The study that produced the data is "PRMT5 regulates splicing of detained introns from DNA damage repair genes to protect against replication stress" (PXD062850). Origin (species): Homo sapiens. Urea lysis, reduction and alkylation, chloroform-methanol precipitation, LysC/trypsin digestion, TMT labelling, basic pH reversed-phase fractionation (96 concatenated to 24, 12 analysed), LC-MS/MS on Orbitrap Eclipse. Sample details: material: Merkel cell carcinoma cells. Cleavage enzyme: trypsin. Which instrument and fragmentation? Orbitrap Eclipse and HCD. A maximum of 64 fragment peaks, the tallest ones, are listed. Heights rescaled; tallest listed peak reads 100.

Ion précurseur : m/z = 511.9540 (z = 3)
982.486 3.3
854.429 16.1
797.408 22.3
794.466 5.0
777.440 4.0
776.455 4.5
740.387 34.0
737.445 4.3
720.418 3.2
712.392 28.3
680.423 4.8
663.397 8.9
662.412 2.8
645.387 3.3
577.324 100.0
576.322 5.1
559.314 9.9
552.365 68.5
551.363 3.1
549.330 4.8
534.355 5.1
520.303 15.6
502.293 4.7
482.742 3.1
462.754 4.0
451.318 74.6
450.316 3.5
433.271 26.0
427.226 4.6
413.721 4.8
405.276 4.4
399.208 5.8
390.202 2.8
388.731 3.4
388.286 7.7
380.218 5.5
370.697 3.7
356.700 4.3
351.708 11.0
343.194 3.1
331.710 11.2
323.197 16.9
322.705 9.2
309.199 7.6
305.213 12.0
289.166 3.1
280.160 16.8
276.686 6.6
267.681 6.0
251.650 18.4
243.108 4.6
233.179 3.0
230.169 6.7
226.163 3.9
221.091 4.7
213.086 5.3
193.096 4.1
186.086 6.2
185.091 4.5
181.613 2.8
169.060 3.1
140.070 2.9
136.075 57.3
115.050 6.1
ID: [TMTpro]-QSGYGGQTK[TMTpro], probability 0.99
Precursor error: -2.8 ppm
Matched intensity: 77%
Residues whose order the peaks leave open: none
What each peak is: {"int. GG": 115.05, "imm(Y)": 136.08, "int. GQ": 186.09, "int. GY-CO": 193.10, "int. GY": 221.09, "y1(2+)": 226.16, "int. GGQ": 243.11, "y2-H2O(2+)": 267.68, "y2(2+)": 276.69, "cleaved tag": 305.21, "y3-H2O(2+)": 331.71, "y5-H2O(2+)": 388.73, "a1": 405.28, "b1": 433.27, "y1": 451.32, "b2-H2O": 502.29, "b2": 520.30, "y2-H2O": 534.36, "a3": 549.33, "y2": 552.37, "b3-H2O": 559.31, "b3": 577.32, "y3-H2O": 662.41, "y3-NH3": 663.40, "y3": 680.42, "a4": 712.39, "y4-NH3": 720.42, "y4": 737.45, "b4": 740.39, "y5-H2O": 776.46, "y5-NH3": 777.44, "y5": 794.47, "b5": 797.41, "b6": 854.43, "b7": 982.49}